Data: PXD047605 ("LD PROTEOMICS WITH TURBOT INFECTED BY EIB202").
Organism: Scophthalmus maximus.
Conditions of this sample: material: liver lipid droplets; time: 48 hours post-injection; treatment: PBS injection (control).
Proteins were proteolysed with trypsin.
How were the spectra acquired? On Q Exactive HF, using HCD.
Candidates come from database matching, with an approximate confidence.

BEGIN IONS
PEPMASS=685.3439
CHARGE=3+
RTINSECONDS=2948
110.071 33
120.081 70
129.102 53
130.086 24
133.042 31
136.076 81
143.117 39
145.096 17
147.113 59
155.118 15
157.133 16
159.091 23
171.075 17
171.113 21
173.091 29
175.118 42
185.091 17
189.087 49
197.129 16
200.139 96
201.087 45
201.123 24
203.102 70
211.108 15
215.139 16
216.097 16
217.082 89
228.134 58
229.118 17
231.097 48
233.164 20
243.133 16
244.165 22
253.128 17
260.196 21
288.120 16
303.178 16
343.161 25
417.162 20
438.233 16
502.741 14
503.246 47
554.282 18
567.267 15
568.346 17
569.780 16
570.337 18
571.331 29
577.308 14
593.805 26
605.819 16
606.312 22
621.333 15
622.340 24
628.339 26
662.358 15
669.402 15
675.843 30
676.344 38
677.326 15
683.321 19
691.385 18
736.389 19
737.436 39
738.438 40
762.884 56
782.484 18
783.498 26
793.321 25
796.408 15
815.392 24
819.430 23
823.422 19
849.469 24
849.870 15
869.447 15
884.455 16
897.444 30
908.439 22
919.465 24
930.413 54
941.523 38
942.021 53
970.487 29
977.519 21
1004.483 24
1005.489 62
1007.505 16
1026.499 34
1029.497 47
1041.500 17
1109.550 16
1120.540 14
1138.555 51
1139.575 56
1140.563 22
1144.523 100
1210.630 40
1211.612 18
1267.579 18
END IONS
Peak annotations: immonium H at 110.071 | y1 at 175.118 | a2 at 189.087 | b2 at 217.082 | b3 at 288.120 | y2 at 303.178 | b4 at 417.162 | y4 at 554.282 | y10(2+) at 605.819 | y11(2+) at 662.358 | y5 at 683.321 | y13(2+) at 762.884 | y6 at 796.408 | y14(2+) at 819.430 | y7 at 897.444 | y16(2+) at 919.465 | y8 at 1026.499 | y9 at 1139.575 | b11-17 at 1140.563 | y10 at 1210.630
Rank 1: SEAEISNIALETLEGH(cam)QR, more likely than not, 70%
Measured neutral mass: 2053.010 Da